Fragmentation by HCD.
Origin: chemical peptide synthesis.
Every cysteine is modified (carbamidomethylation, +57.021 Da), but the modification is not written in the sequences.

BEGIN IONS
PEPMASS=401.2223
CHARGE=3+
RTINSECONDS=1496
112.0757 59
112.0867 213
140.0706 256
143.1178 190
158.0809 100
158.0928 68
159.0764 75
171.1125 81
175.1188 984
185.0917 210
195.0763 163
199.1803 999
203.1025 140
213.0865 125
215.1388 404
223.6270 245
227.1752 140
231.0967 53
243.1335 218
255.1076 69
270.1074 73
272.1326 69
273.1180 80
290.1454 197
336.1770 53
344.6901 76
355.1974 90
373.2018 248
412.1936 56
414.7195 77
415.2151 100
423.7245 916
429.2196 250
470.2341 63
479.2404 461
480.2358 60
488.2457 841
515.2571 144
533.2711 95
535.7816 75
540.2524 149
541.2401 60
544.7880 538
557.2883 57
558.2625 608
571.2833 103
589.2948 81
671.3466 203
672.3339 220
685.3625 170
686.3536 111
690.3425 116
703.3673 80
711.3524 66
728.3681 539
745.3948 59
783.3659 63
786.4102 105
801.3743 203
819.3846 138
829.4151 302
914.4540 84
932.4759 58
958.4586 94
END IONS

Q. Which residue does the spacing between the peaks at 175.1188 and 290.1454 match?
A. The two peaks differ by 115.0266; this matches aspartate (D), residue mass 115.0269.

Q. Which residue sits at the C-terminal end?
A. Arginine [R].

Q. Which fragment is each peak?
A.
- imm(R-NH3), 112.0867
- GL-CO internal, 143.1178
- y1-NH3+, 158.0928
- TG internal, 159.0764
- GL internal, 171.1125
- y1+, 175.1188
- a2+, 199.1803
- ET-CO internal, 203.1025
- ET-H2O internal, 213.0865
- LE-CO internal, 215.1388
- y3++, 223.6270
- b2+, 227.1752
- ET internal, 231.0967
- LE internal, 243.1335
- y2-H2O+, 272.1326
- y2-NH3+, 273.1180
- y2+, 290.1454
- y5-NH3++, 336.1770
- y5++, 344.6901
- y6++, 373.2018
- y7-H2O++, 414.7195
- y7-NH3++, 415.2151
- y7++, 423.7245
- y3-NH3+, 429.2196
- y8-H2O++, 479.2404
- y8++, 488.2457
- y9-H2O++, 535.7816
- y9++, 544.7880
- y4-NH3+, 558.2625
- y5-NH3+, 671.3466
- y6-NH3+, 728.3681
- y6+, 745.3948
- y7-NH3+, 829.4151
- y8-NH3+, 958.4586

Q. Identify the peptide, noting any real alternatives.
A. LLETGLERDR
Confidence: almost certain

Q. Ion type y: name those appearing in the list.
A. y1, y2, y3, y5, y6, y7, y8 and y9.

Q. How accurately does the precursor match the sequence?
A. The calculated m/z equals 401.2227; accordingly, the error equals -1.0 ppm.

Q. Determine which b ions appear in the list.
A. b2.

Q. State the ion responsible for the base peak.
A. m/z 199.1803 is identified as a2+, representing the first 2 residues (LL), charge 1+, minus CO.